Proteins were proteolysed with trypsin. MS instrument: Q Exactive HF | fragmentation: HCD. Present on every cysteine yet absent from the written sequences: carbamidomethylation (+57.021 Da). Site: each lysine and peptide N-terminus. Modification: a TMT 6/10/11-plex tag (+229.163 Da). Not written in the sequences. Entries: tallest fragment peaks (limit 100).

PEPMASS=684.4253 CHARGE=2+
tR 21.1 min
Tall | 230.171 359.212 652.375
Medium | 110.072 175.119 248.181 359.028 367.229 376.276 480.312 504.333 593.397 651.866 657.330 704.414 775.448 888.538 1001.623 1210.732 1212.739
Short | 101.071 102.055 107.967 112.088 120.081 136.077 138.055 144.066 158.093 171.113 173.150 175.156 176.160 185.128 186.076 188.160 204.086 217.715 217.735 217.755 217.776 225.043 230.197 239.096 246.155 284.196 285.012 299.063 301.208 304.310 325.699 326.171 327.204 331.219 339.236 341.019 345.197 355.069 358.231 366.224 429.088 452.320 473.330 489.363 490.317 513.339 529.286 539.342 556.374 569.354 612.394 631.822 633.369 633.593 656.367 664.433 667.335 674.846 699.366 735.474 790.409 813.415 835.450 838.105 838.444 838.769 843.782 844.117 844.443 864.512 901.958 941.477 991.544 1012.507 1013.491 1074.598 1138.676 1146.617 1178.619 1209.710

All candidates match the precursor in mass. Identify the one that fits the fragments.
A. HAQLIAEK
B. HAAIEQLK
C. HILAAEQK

(C)
Matched b and y fragment ions: 3 for A, 4 for B and 13 for C.

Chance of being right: 99%
Annotation: imm(Q) at 101.071, imm(E) at 102.055, imm(H) at 110.072, cleaved tag at 230.171, a1 at 339.236, b1 at 367.229, y1 at 376.276, a2 at 452.320, b2 at 480.312, y2 at 504.333, b3 at 593.397, y3 at 633.369, b4 at 664.433, y4 at 704.414, b5 at 735.474, y5 at 775.448, b6 at 864.512, y6 at 888.538, y7 at 1001.623